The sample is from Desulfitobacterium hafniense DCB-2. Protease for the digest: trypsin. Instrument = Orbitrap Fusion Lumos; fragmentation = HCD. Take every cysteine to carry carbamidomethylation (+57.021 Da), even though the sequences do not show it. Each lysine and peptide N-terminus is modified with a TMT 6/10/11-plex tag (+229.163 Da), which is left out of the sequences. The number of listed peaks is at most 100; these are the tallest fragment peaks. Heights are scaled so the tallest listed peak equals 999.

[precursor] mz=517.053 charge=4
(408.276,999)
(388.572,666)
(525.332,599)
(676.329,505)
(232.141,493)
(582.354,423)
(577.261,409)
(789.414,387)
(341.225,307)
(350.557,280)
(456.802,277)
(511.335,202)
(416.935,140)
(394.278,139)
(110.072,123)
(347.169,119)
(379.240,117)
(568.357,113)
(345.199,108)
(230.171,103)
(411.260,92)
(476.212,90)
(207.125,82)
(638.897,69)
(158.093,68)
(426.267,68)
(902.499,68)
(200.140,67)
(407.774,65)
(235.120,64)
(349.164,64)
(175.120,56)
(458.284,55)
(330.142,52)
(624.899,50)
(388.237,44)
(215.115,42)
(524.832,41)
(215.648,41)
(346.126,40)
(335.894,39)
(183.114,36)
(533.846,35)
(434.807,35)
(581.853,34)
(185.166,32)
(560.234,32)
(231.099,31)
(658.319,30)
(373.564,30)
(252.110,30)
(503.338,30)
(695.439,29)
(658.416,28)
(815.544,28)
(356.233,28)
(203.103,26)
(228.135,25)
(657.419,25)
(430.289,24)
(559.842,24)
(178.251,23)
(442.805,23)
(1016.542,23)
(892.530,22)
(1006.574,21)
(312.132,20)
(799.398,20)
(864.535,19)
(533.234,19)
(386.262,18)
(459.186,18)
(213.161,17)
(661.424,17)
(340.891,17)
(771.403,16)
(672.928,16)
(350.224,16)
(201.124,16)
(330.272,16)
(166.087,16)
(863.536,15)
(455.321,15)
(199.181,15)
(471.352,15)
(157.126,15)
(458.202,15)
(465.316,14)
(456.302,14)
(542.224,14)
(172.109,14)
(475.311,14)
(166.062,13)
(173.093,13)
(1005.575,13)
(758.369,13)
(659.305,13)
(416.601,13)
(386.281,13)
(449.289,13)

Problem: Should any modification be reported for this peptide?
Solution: None.

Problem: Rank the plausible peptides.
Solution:
1) DIKPHNILVTEDGR 0.99

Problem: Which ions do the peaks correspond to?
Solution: 408.276 [b3++] | 388.572 [b6+++] | 525.332 [b5++] | 676.329 [y6+] | 232.141 [y2+] | 582.354 [b6++] | 577.261 [y5+] | 789.414 [y7+] | 350.557 [b5+++] | 456.802 [b4++] | 110.072 [imm H] | 347.169 [y3+] | 345.199 [b1+] | 230.171 [whole tag] | 476.212 [y4+] | 207.125 [int(PH-CO)] | 638.897 [b7++] | 158.093 [y1-NH3+] | 426.267 [b7+++] | 902.499 [y8+] | 200.140 [int(NI-CO)] | 235.120 [int(PH)] | 349.164 [int(PHN)] | 175.120 [y1+] | 458.284 [b2+] | 330.142 [y3-NH3+] | 215.115 [y2-NH3+] | 346.126 [int(TED)] | 183.114 [int(VT-H2O)] | 185.166 [int(LV-CO)] | 560.234 [y5-NH3+] | 231.099 [int(TE)] | 658.319 [y6-H2O+] | 252.110 [int(HN)] | 695.439 [b8++] | 815.544 [b3+] | 203.103 [int(TE-CO)] | 228.135 [int(NI)] | 430.289 [a2+] | 1016.542 [y9+] | 459.186 [y4-NH3+] | 213.161 [int(LV)] | 771.403 [y7-H2O+] | 201.124 [int(VT)] | 455.321 [int(KP)] | 471.352 [int(IK)] | 458.202 [y4-H2O+] | 659.305 [y6-NH3+]

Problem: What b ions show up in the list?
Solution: b1, b2, b3, b4, b5, b6, b7 and b8.